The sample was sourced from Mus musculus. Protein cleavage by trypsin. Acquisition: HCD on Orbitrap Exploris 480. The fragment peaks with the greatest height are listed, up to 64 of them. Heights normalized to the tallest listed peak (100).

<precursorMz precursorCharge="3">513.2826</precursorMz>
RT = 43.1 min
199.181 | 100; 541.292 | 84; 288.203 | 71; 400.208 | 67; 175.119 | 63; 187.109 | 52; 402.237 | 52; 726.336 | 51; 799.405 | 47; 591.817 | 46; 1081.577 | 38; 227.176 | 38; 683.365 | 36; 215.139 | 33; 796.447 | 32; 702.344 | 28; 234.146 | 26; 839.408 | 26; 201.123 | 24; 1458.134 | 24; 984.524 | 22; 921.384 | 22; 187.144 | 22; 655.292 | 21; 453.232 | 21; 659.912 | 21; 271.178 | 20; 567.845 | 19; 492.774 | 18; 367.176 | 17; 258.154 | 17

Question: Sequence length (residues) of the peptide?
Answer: The peptide is 13 residues long.

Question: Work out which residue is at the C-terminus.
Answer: Arginine (R)

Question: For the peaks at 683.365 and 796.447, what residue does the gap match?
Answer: The spacing of 113.082 matches leucine or isoleucine (L/I), whose residue mass is 113.084.

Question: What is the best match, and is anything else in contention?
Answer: LLETPSTLHDQKR
Probability correct: 99%

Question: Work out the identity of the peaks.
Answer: 175.12 -> y1 +R | 683.37 -> y5 | 796.45 -> y6 +L | 984.52 -> y8 +ST | 1081.58 -> y9 +P | 541.29 -> y9++ | 591.82 -> y10++ +T | 227.18 -> b2 +LL | 199.18 -> a2 | 187.14 -> int(TL-CO) | 215.14 -> int(TL)